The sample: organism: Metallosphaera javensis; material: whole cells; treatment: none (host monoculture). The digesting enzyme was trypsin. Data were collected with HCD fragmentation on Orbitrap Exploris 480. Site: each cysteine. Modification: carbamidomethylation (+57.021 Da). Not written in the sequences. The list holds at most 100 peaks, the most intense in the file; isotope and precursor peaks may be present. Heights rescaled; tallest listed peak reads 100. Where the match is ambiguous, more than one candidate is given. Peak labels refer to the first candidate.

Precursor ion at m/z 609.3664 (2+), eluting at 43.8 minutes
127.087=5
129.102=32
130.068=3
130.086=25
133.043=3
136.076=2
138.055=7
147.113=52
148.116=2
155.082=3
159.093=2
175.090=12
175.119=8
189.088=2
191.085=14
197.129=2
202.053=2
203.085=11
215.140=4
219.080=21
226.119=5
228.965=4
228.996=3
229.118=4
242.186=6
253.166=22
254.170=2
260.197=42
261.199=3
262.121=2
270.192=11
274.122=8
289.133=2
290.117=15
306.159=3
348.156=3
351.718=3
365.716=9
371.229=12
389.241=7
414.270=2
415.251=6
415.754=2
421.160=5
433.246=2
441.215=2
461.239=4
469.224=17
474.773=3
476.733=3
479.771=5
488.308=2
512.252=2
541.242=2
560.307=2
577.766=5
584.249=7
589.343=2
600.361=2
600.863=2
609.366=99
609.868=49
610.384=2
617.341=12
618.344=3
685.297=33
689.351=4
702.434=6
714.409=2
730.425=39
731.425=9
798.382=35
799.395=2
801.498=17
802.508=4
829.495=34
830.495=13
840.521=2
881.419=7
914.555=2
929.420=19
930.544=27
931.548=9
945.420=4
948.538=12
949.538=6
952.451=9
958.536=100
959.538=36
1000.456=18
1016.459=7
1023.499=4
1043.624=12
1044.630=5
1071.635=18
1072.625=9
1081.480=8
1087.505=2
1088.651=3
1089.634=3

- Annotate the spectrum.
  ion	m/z
b8	958.536
parent^2	609.366
y1	147.113
parent^2 isotope	609.868
y2	260.197
b6	730.425
b8 isotope	959.538
b7	829.495
y1-H2O	129.102
a8	930.544
y1-NH3	130.086
b2-NH3	253.166
a7	801.498
b7 isotope	830.495
y3-H2O	371.229
b5	617.341
y8	948.538
b2	270.192
a8 isotope	931.548
b6^2	365.716
b6 isotope	731.425
y3	389.241
y2-H2O	242.186
a6	702.434
b7^2	415.251
y8 isotope	949.538
b8^2	479.771
a7 isotope	802.508
internal-VE	229.118
internal-PSYLVE	689.351
internal-PSYL	461.239
y8^2	474.773
y2 isotope	261.199
internal-PSY	348.156
b5 isotope	618.344
b2-NH3 isotope	254.170
parent-H2O^2 isotope	600.863
y4	488.308
y1 isotope	148.116
a5	589.343
internal-PSYLV	560.307
b7^2 isotope	415.754
imm Y	136.076
parent-H2O^2	600.361

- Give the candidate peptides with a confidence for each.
  LRPSYLVELK
How sure: 99%

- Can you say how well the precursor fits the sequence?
  Against the calculated m/z of 609.3663, the error is +0.2 ppm.

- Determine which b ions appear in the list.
  b2, b5, b6, b7 and b8.

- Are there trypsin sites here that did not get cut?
  No.

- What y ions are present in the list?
  y1, y2, y3, y4 and y8.